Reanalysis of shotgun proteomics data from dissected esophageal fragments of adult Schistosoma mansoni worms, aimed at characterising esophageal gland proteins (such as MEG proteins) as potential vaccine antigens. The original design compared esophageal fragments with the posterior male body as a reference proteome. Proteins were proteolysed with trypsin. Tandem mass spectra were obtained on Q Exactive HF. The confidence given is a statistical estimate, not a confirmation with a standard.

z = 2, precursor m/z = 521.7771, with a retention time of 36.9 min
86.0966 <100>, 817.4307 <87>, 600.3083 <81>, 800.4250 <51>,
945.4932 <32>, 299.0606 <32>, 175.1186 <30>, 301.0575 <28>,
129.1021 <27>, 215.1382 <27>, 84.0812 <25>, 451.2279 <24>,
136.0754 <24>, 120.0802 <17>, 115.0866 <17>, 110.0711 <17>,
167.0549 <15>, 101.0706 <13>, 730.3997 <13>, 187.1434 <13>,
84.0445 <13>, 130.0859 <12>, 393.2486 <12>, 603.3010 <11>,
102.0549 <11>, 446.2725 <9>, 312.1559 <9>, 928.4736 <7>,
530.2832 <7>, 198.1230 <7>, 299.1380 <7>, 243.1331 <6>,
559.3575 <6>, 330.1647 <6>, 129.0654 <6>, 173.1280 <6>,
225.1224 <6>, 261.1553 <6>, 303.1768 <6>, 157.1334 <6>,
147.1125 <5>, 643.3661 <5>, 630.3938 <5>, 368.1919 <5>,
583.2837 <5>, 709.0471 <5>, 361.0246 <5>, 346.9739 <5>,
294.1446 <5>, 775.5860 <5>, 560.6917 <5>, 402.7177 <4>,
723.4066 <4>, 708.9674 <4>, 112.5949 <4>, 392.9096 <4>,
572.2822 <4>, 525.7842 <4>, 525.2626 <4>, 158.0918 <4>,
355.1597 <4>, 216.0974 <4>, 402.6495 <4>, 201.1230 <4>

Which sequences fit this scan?
EISLPAEQR
Estimated confidence: 95%

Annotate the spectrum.
  84.0445 Imm-E-H2O
  86.0966 Imm-L/I
  101.0706 Imm-Q
  102.0549 a1
  158.0918 y1-NH3
  175.1186 y1
  215.1382 a2
  225.1224 b2-H2O
  243.1331 b2
  303.1768 y2
  312.1559 b3-H2O
  330.1647 b3
  583.2837 y5-NH3
  600.3083 y5
  800.4250 y7

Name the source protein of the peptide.
Mannosyl-glycoprotein endo-beta-N-acetylglucosaminidase (A0A3Q0KTF5), residues 520 to 528 (shared; other genes: 1).

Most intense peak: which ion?
Ion Imm-L/I is the peak at m/z 86.0966: the immonium ion of leucine or isoleucine.

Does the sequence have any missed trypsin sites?
None were missed.